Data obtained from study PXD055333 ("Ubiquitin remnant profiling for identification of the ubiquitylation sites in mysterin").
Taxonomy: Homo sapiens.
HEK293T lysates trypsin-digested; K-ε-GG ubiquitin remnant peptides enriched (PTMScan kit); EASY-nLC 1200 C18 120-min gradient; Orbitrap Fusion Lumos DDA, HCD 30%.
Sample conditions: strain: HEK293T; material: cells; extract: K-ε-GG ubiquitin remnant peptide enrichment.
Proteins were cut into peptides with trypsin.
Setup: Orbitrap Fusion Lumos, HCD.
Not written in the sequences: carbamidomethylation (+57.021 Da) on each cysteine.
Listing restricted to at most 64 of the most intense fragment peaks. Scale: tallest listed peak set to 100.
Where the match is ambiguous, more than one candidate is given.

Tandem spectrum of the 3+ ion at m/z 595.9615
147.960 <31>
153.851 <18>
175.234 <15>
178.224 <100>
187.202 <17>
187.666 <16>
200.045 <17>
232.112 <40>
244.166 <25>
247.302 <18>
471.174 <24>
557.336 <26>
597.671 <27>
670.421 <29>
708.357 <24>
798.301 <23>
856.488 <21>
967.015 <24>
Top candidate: CVLPEEDSGELAK(gg)PK 0.90
Modifications: a diglycine remnant of ubiquitin on K13
Calculated monoisotopic mass: 1784.8615 Da
Error: +0.7 ppm
Explained intensity: 33%
Precursor neutral mass: 1784.863 Da
Order taken from the database: C1-S8, G9-E10, A12-K13, P14-K15
Explained peaks: 244.17 -> y2, 557.34 -> y4, 670.42 -> y5, 856.49 -> y7, 232.11 -> a2, 471.17 -> int. PEED